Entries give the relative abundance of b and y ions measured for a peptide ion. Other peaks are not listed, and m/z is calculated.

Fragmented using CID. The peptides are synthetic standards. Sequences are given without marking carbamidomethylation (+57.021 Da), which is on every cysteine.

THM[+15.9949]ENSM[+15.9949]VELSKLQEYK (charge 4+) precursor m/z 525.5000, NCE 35
220.113 1 y3^2+
239.114 2 b2
258.100 2 b4^2+
270.157 2 y6^3+
284.142 2 y4^2+
299.168 1 y7^3+
310.176 13 y2
315.121 5 b5^2+
340.684 7 y5^2+
358.637 5 b6^2+
379.877 3 y9^3+
386.149 2 b3
404.732 3 y6^2+
412.899 18 y10^3+
432.155 18 b7^2+
439.219 2 y3
448.248 13 y7^2+
461.911 13 y11^3+
473.880 16 b12^3+
481.689 15 b8^2+
490.922 42 y12^3+
504.790 57 y8^2+
515.192 6 b4
528.936 1 y13^3+
546.210 10 b9^2+
554.260 2 b14^3+
567.277 3 y4
569.311 100 y9^2+
597.275 5 b15^3+
602.752 7 b10^2+
618.845 100 y10^2+
620.962 5 y15^3+
629.235 13 b5
646.268 5 b11^2+
651.629 4 b16^3+
666.648 4 y16^3+
680.361 7 y5
692.363 22 y11^2+
710.316 2 b12^2+
716.267 4 b6
766.858 2 b13^2+
792.901 1 y13^2+
808.456 1 y6
830.887 1 b14^2+
857.422 1 y14^2+
863.302 6 b7
895.408 1 b15^2+
895.488 1 y7
962.371 1 b8
976.940 1 b16^2+
999.469 1 y16^2+
1008.572 1 y8
1091.413 1 b9

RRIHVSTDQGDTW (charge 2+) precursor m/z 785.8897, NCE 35
306.145 1 y2
313.210 1 b2
375.230 1 b6^2+
421.172 1 y3
425.754 1 b7^2+
426.294 1 b3
478.193 1 y4
483.267 46 b8^2+
547.297 2 b9^2+
563.352 1 b4
573.247 1 y10^2+
575.807 1 b10^2+
606.252 12 y5
629.789 1 y11^2+
633.321 100 b11^2+
662.421 2 b5
683.845 4 b12^2+
707.839 1 y12^2+
721.279 1 y6
749.453 1 b6
822.326 1 y7
850.501 1 b7
909.358 1 y8
965.528 26 b8
1008.427 1 y9
1093.586 1 b9
1145.486 1 y10
1150.608 1 b10
1258.570 1 y11
1265.635 1 b11
1366.682 1 b12
1414.671 1 y12

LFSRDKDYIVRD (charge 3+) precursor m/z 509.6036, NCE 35
195.111 1 y3^2+
252.650 1 b4^2+
261.160 9 b2
290.146 3 y2
310.164 1 b5^2+
333.184 2 y5^2+
348.192 1 b3
374.211 5 b6^2+
389.214 44 y3
431.725 53 b7^2+
454.745 8 y7^2+
502.298 36 y4
513.256 1 b8^2+
569.798 12 b9^2+
590.309 3 y9^2+
619.320 13 b5
619.332 13 b10^2+
633.826 100 y10^2+
665.362 53 y5
697.383 1 b11^2+
707.360 48 y11^2+
747.415 16 b6
780.389 23 y6
862.442 6 b7
908.484 2 y7
1023.511 1 y8
1025.505 2 b8

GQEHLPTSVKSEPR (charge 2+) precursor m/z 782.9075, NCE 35
272.172 11 y2
315.130 1 b3
382.190 1 b7^2+
401.214 1 y3
401.725 1 y7^2+
452.189 6 b4
452.248 6 y8^2+
475.241 1 b9^2+
488.246 4 y4
539.288 1 b10^2+
557.317 1 y10^2+
565.273 41 b5
616.341 4 y5
625.846 9 y11^2+
647.325 1 b12^2+
662.326 1 b6
690.367 5 y12^2+
715.410 2 y6
754.397 1 y13^2+
763.373 2 b7
802.442 2 y7
850.405 1 b8
903.489 1 y8
949.474 3 b9
1000.542 100 y9
1077.569 3 b10
1113.626 11 y10
1164.601 1 b11
1250.685 2 y11
1293.643 14 b12
1379.728 1 y12
1390.696 1 b13

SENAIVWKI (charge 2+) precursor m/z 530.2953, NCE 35
217.082 24 b2
260.197 56 y2
273.176 1 y4^2+
331.125 8 b3
365.237 1 y6^2+
402.162 36 b4
422.258 5 y7^2+
446.276 70 y3
464.748 47 b8^2+
515.246 100 b5
545.345 79 y4
614.314 54 b6
658.429 39 y5
729.466 20 y6
800.394 67 b7
843.509 59 y7
928.489 40 b8
972.551 1 y8

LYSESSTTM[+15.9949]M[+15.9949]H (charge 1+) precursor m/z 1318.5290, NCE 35
450.148 21 y3
551.195 29 y4
652.243 30 y5
739.275 35 y6
826.307 61 y7
869.389 23 b8
955.350 19 y8
1016.424 26 b9
1042.382 100 y9
1163.459 44 b10
1205.445 17 y10

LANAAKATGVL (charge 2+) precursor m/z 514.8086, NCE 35
185.128 9 b2
231.170 2 y2
285.174 1 b6^2+
288.192 6 y3
299.171 10 b3
330.208 1 y7^2+
365.727 1 y8^2+
370.208 21 b4
371.216 4 b8^2+
389.239 6 y4
399.727 3 b9^2+
422.748 27 y9^2+
441.246 27 b5
449.261 100 b10^2+
458.267 4 y10^2+
460.277 4 y5
569.341 5 b6
588.372 21 y6
640.378 9 b7
659.409 45 y7
730.446 15 y8
741.425 26 b8
798.447 18 b9
844.489 46 y9
897.515 69 b10
915.526 3 y10